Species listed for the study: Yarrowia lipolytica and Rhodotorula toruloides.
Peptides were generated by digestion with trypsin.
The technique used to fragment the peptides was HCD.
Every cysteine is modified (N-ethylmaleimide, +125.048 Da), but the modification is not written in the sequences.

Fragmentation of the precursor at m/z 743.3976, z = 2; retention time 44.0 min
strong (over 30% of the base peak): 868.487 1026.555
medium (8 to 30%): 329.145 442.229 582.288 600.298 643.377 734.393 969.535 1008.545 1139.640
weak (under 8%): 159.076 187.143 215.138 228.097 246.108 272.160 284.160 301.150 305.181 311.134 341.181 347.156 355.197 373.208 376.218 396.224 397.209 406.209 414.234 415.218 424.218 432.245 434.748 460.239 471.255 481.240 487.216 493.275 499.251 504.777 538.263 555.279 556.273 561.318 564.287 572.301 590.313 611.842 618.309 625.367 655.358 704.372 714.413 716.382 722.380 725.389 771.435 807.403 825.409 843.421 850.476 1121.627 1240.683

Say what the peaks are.
305.181 -> y3 +GTK; 376.218 -> y4 +A; 643.377 -> y7 +PGL; 714.413 -> y8 +A; 771.435 -> y9 +G; 868.487 -> y10 +P; 434.748 -> y10^2; 969.535 -> y11 +T; 1026.555 -> y12 +G; 1139.640 -> y13 +L; 1240.683 -> y14 +T; 159.076 -> b2 +TG; 246.108 -> b3 +S; 347.156 -> b4 +T; 460.239 -> b5 +L; 618.309 -> b7 +GT; 843.421 -> b10 +PGA; 625.367 -> y7-H2O; 850.476 -> y10-H2O; 1008.545 -> y12-H2O; 504.777 -> y12-H2O^2; 1121.627 -> y13-H2O; 561.318 -> y13-H2O^2; 611.842 -> y14-H2O^2; 655.358 -> y15-H2O^2; 228.097 -> b3-H2O; 329.145 -> b4-H2O; 442.229 -> b5-H2O; 499.251 -> b6-H2O; 600.298 -> b7-H2O; 825.409 -> b10-H2O; 432.245 -> a5; 590.313 -> a7; 734.393 -> prec-H2O^2; 187.143 -> int(TL-CO); 215.138 -> int(TL); 272.160 -> int(TLG); 373.208 -> int(TLGT); 396.224 -> int(PGLAG); 493.275 -> int(PGAPGL)

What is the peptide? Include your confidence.
1. TGSTLGTPGAPGLAGTK (confident, 99%)

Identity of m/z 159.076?
Identity of m/z 159.076: b2 - the first 2 residues (TG), charge 1+.